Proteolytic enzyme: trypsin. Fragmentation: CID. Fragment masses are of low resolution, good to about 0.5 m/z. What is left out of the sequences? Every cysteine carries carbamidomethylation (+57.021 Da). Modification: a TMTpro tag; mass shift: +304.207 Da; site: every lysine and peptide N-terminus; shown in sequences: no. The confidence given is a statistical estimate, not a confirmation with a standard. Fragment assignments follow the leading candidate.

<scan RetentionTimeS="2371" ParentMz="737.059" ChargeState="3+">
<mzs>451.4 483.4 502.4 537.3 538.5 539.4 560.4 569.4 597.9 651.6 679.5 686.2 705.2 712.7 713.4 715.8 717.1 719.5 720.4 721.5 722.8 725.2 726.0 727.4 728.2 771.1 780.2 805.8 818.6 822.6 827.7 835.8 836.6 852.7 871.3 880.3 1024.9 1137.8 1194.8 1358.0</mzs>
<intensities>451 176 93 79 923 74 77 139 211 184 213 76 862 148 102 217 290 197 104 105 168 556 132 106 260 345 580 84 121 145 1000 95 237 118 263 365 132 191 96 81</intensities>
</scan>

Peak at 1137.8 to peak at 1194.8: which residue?
Taking the difference yields 57.0, in agreement with glycine (G), residue mass 57.0.

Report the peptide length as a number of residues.
Its length is 16 residues.

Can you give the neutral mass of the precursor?
Mass (neutral) 2208.155 Da, computed as (m/z − 1.00728) × 3.

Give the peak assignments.
538.5 y(2) | 651.6 y(3) | 852.7 y(5) | 537.3 y(7)++ | 822.6 b(6) | 1137.8 b(9) | 569.4 b(9)++ | 1194.8 b(10) | 597.9 b(10)++ | 679.5 b(11)++ | 780.2 b(13)++ | 836.6 b(14)++ | 880.3 b(15)++ | 560.4 b(9)-H2O++ | 771.1 b(13)-H2O++ | 827.7 b(14)-H2O++ | 871.3 b(15)-H2O++ | 451.4 y(1) or a(2) | 539.4 y(2) isotope

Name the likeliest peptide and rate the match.
SSTGGQSDLGYNSLSK (prob. 99%)

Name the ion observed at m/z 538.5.
It is y(2) at m/z 538.5: the last 2 residues (SK), charge 1+.

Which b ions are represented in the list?
b6, b9, b10, b11, b13, b14 and b15.

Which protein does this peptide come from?
Isoform 2 of C-myc promoter-binding protein (DENND4A, Q7Z401-2), residues 941 to 956.